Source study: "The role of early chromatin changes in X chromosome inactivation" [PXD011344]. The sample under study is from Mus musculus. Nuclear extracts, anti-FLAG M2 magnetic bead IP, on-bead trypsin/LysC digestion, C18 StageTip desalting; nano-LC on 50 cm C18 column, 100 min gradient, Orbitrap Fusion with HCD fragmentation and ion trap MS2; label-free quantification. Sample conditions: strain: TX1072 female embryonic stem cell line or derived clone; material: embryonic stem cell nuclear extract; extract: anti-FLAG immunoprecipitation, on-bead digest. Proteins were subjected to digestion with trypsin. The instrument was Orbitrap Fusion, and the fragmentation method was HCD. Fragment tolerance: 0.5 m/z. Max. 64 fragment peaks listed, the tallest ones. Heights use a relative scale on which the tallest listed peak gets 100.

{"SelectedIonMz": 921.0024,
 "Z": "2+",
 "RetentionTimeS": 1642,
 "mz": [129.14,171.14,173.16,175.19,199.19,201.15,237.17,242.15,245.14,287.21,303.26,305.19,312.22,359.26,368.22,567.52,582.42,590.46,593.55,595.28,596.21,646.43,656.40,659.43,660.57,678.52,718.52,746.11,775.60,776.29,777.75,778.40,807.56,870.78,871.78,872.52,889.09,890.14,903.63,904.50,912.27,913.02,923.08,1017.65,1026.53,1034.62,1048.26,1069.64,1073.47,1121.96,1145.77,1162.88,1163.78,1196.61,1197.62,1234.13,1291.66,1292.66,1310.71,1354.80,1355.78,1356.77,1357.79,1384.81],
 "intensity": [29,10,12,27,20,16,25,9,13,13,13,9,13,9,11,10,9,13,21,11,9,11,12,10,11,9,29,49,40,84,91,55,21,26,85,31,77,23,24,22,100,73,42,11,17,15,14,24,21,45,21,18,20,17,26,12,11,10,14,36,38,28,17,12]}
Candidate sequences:
#1 VVLQSEVASLRQNNQR (99%)
PTMs: none; Precursor mass error: -0.7 ppm; Explained intensity: 22%; Bonds covered: 9 of 15; Source protein: Signal-induced proliferation-associated 1-like protein 3 (Sipa1l3, G3X9J0); Order taken from the database: Q4-E6, V7-L10
Assigned peaks:
  171.14 a2
  175.19 y1
  199.19 b2
  303.26 y2
  312.22 b3
  593.55 y10++
  656.40 b6
  659.43 y5
  871.78 y15++
  912.27 prec-H2O++
  1026.53 b10
  1069.64 y9-NH3
  1310.71 b12